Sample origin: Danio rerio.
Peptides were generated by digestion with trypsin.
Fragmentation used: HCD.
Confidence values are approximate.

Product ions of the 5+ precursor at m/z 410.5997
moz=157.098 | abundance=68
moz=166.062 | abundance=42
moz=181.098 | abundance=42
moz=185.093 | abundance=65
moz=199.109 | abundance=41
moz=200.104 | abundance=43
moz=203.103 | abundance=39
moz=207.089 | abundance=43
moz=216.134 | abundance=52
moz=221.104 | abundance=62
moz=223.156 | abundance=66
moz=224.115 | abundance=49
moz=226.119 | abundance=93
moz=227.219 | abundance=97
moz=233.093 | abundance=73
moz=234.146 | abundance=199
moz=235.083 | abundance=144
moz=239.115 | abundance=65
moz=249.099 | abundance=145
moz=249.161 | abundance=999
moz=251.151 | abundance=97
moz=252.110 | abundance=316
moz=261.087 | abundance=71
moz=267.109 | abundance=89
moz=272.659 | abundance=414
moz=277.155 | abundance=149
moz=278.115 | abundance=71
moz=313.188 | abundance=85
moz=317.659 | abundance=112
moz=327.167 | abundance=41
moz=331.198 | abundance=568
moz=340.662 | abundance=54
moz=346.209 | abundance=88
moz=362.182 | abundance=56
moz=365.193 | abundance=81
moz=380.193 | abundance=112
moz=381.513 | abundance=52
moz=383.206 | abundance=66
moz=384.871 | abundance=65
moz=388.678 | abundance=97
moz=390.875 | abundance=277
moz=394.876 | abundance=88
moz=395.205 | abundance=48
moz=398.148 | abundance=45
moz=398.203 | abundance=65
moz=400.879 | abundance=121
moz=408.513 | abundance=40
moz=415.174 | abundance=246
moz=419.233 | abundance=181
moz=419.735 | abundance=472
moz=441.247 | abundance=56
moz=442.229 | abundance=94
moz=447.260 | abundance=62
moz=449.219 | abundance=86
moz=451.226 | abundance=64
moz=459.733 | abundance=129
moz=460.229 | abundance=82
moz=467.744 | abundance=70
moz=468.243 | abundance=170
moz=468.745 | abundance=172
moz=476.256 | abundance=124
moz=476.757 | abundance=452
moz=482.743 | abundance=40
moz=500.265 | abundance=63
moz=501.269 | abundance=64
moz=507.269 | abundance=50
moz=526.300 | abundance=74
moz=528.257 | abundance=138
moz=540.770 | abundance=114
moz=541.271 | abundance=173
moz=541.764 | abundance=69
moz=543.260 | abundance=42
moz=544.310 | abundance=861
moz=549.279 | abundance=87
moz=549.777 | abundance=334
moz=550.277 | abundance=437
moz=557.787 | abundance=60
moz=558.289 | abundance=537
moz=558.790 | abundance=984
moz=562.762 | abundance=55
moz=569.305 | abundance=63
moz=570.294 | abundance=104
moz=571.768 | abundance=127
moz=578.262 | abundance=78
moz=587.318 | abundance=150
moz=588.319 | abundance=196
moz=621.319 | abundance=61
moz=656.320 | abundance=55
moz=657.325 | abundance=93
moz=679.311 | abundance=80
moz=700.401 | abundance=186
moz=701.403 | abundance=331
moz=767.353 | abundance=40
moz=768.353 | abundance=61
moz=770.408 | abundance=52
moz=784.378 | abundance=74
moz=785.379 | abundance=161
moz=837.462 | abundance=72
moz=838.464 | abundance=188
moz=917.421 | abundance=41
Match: IEHLYHNPQTHTEGNMK
Confidence: 90%
PTMs: none
Calculated monoisotopic mass: 2047.9534 Da
Backbone bonds with an ion: 6 of 16
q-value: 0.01
Order not shown by the fragments: I1-H3, L4-N7, P8-Q9, T10-H11, G14-K17
Ion assignments:
y4: 449.219
y5: 578.262
y6: 679.311
y8: 917.421
y10^2: 571.768
y10^3: 381.513
b3: 380.193
y10-H2O^2: 562.762
b3-H2O: 362.182